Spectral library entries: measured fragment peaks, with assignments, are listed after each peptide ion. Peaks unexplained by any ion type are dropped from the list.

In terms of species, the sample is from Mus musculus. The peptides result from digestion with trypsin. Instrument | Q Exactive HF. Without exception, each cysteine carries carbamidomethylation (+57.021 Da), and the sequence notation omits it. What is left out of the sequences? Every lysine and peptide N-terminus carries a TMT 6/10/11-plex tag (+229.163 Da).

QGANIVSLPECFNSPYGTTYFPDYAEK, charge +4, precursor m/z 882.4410
102.06 61 immonium E
120.08 416 immonium F
133.04 50 immonium C(cam)
136.08 466 immonium Y
167.08 63 int SP-H2O
185.09 166 int SP
199.11 126 int PE-CO
213.09 279 int PD
227.10 310 int PE
230.17 624 cleaved tag
233.13 127 int PY-CO
261.12 79 int PY
280.11 62 int CF-CO
308.11 53 int CF
318.15 77 int PYG
358.23 105 b1
376.15 93 int PDY
376.28 592 y1
387.13 190 int PEC
415.25 103 b2
476.25 59 y6^2+
486.29 185 b3
505.32 352 y2
572.34 48 a4
576.36 344 y3
600.33 999 b4
648.24 52 int PECFN
685.42 168 a5
713.42 565 b5
735.28 55 int PECFNS
739.42 344 y4
812.49 283 b6
854.45 140 y5
899.52 336 b7
951.50 503 y6
994.58 163 b8-H2O
995.57 120 b8-NH3
1012.60 115 b8
1098.57 90 y7
Certainty: firm, 99%

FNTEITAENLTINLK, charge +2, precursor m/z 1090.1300
120.08 39 immonium F
173.09 24 int TA
197.13 26 int IT-H2O
215.14 26 int IT
216.10 31 int NT
228.13 30 int NL
230.17 999 cleaved tag
349.24 125 a1
376.28 359 y1
377.24 187 b1
463.29 50 a2
489.36 161 y2
491.28 171 b2
564.34 93 a3
586.38 24 y3-NH3
592.33 121 b3
603.40 234 y3
693.38 145 a4
716.49 97 y4
721.37 477 b4
806.46 61 a5
817.54 94 y5
834.46 216 b5
917.50 44 b6-H2O
930.62 34 y6
935.51 181 b6
988.53 37 b7-H2O
1006.55 81 b7
1044.66 35 y7
1135.59 112 b8
1173.70 27 y8
1244.74 36 y9
1249.63 94 b9
1345.78 40 y10
1362.70 34 b10
Certainty: firm, 99%

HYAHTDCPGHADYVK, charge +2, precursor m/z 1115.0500
110.07 220 immonium H
209.10 63 int AH
230.17 999 cleaved tag
292.14 20 int PGH
324.13 50 int HAD
339.23 226 a1
367.23 638 b1
372.17 45 int YAH
376.28 498 y1
475.35 171 y2
478.21 111 int PGHAD
502.30 141 a2
530.29 519 b2
573.34 76 a3
601.33 389 b3
634.79 23 b9^2+
638.41 430 y3
641.27 38 int PGHADY
703.32 38 b10^2+
710.40 129 a4
738.39 150 b4
753.43 144 y4
796.35 72 b12^2+
814.89 19 y12^2+
824.47 151 y5
839.44 42 b5
936.45 21 b6-H2O
954.46 232 b6
961.53 87 y6
1018.55 57 y7
1268.57 19 b9
1275.63 97 y9
1491.71 41 y11
1591.69 57 b12
Certainty: firm, 99%

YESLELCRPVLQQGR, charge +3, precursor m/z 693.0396
101.07 125 immonium Q
102.06 150 immonium E
112.09 180 immonium R-NH3
133.04 103 immonium C(cam)
136.08 265 immonium Y
158.09 180 y1-NH3
169.13 98 int PV-CO
175.12 379 y1
197.13 123 int PV
201.12 56 int SL
215.11 58 y2-NH3
230.17 999 cleaved tag
232.14 71 y2
242.15 58 int LQ
343.17 55 y3-NH3
365.24 67 a1
393.23 122 b1
488.26 91 y4
522.28 169 b2
601.34 139 y5
609.31 261 b3
613.84 117 y10^2+
640.83 85 b8^2+
700.41 86 y6
722.39 220 b4
738.89 78 b10^2+
778.43 111 y13^2+
780.44 67 y7-NH3
795.44 71 b11^2+
797.46 621 y7
823.44 74 a5
842.95 75 y14^2+
843.44 94 y14^2+ M+1
851.44 478 b5
936.54 94 y8-NH3
964.52 124 b6
1096.57 189 y9-NH3
1209.65 88 y10-NH3
Certainty: good, 90%

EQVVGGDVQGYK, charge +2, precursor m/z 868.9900
136.08 33 immonium Y
200.14 33 int QV-CO
228.13 44 int QV
230.08 23 int GGD
230.17 999 cleaved tag
329.15 61 int VGGD
331.22 214 a1
359.21 483 b1
376.28 395 y1
459.28 154 a2
487.27 830 b2
539.34 116 y2
558.35 282 a3
586.34 497 b3
596.36 316 y3
657.42 78 a4
685.41 220 b4
706.41 27 y4-H2O
707.39 66 y4-NH3
724.42 137 y4
742.43 96 b5
799.45 38 b6
823.49 184 y5
860.48 31 parent-NH3^2+
897.45 24 b7-NH3
914.48 395 b7
938.52 30 y6
985.55 23 a8
995.54 64 y7
1013.55 77 b8
1052.56 211 y8
1141.61 67 b9
1151.63 129 y9
1198.63 41 b10
1250.70 40 y10
1361.70 33 b11
Certainty: firm, 99%